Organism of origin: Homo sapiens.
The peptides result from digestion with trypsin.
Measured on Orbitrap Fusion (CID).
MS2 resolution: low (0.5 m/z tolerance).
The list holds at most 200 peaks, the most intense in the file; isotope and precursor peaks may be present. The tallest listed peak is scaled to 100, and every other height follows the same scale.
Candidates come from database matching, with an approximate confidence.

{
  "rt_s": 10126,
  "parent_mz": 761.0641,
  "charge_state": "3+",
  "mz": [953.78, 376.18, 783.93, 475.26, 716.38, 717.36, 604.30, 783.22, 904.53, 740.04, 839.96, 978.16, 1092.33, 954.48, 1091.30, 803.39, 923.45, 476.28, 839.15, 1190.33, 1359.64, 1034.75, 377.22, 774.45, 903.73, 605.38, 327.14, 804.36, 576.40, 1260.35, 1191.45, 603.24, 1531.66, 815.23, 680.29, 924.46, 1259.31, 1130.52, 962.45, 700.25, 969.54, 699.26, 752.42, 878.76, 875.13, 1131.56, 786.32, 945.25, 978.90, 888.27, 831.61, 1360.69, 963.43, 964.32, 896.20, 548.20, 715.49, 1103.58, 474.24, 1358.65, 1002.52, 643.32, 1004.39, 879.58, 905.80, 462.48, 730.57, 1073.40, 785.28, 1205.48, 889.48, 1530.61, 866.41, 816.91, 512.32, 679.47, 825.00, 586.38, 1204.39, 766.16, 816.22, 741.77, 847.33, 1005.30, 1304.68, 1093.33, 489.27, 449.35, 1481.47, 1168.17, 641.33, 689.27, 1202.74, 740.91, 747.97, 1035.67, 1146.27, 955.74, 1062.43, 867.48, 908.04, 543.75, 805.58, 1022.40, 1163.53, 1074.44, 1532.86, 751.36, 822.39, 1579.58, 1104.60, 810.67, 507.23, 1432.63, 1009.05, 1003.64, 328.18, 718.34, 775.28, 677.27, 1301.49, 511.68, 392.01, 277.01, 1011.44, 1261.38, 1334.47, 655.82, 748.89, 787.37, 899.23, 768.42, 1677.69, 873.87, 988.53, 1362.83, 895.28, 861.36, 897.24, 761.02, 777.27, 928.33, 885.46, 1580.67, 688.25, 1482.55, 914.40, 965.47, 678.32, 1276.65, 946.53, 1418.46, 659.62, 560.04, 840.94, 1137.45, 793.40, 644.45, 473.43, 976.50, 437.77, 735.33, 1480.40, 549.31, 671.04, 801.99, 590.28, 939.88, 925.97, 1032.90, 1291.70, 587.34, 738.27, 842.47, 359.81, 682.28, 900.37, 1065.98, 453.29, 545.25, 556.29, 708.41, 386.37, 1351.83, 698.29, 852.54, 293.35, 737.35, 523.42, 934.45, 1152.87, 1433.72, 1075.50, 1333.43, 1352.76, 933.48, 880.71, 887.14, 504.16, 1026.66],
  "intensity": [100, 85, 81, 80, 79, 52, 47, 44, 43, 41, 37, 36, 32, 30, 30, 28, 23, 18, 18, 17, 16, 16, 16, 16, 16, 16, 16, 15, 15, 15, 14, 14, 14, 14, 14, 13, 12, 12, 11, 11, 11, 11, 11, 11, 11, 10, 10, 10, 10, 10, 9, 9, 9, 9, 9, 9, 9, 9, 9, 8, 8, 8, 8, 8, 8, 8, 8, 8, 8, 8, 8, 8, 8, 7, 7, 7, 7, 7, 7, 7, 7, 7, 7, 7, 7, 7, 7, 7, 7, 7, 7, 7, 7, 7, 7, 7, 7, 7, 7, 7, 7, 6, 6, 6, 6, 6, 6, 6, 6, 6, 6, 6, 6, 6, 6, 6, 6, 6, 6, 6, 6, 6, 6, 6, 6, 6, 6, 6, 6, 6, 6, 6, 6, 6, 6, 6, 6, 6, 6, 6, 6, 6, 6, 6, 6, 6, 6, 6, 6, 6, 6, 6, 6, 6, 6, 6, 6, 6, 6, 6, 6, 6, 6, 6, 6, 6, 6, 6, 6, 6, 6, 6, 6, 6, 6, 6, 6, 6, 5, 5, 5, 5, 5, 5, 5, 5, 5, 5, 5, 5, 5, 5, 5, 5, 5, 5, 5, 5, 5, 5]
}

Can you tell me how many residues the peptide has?
Length: 18 residues.

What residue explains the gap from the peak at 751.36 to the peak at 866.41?
The step is 115.05; aspartate (D) has residue mass 115.03 and matches it.

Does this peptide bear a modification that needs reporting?
Yes. The peptide carries the following: a TMT 6/10/11-plex tag on K18.

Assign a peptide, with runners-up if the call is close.
NVIFEISPTEEVGDFEVK[TMT6plex] [0.99]

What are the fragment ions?
953.78 b17++, 376.18 y1, 475.26 y2, 716.38 b6, 604.30 y3, 783.22 y12++, 904.53 y14++, 740.04 y11++, 839.96 y13++, 978.16 y15++, 803.39 b7, 923.45 y6, 476.28 y2 13C, 1034.75 y16++, 377.22 y1 13C, 774.45 y12-H2O++, 605.38 y3 13C, 327.14 b3, 804.36 b7 13C, 576.40 y8++, 603.24 b5, 680.29 b12++, 924.46 y6 13C, 1130.52 b10, 699.26 b13-H2O++ or b6-NH3, 1131.56 b10 13C, 786.32 b7-NH3, 474.24 b4, 1358.65 b12, 462.48 y6++, 1530.61 b14, 866.41 y5, 751.36 y4, 787.37 b7-NH3 13C, 1677.69 b15, 698.29 b6-H2O

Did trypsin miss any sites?
Zero.

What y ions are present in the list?
y1, y2, y3, y4, y5, y6, y8, y11, y12, y13, y14, y15 and y16.

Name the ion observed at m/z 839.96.
What appears at m/z 839.96 is y13++, namely the last 13 residues (ISPTEEVGDFEVK), charge 2+.